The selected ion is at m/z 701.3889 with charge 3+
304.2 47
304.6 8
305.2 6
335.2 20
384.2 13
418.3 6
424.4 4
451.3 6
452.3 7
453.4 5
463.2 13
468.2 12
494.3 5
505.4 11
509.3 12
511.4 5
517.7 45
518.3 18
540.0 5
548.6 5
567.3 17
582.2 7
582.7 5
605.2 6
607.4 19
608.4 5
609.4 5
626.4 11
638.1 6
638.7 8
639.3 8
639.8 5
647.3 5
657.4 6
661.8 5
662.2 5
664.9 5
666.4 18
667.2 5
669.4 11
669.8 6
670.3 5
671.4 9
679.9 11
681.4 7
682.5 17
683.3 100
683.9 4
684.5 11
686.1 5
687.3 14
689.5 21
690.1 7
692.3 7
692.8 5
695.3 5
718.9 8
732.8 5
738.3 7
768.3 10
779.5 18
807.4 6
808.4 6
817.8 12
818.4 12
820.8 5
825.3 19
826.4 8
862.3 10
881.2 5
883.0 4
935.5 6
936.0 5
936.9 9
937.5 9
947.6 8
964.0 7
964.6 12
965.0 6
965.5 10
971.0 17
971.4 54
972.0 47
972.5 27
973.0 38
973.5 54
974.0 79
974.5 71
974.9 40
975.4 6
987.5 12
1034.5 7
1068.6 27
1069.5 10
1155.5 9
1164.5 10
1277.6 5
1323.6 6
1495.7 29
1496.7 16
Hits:
* [+304.2071]-YVVLC[+57.0215]ESPQDK[+304.2071]R (prob. 0.99)
Modified residues: a TMTpro tag on the N-terminus, carbamidomethylation on C5 and a TMTpro tag on K11
Calculated mass: 2101.1487 Da
Mass error: -1.8 ppm
Cleavages seen: 9 of 11
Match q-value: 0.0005
From protein: TBC1 domain family member 15 (TBC1D15, Q8TC07)
Organism: Homo sapiens
Neutral mass: 2101.145 Da
Labelled peaks: 304.2 y2^2, 468.2 b1, 517.7 y6^2, 567.3 b2, 582.2 y7^2, 607.4 y2, 608.4 y2 13C, 666.4 b3, 667.2 b3 13C, 718.9 y9^2, 768.3 y10^2, 779.5 b4, 817.8 y11^2, 947.6 y5, 964.6 b11^2, 1034.5 y6, 1068.6 b6, 1069.5 b6 13C, 1155.5 b7, 1323.6 y8, 1495.7 b10, 1496.7 b10 13C

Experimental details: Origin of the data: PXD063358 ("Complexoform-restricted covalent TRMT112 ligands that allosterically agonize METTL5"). The analysed material came from Homo sapiens. Protease for the digest: trypsin. MS2 fragmentation method: CID. The fragment scans are low resolution (about ±0.5 m/z).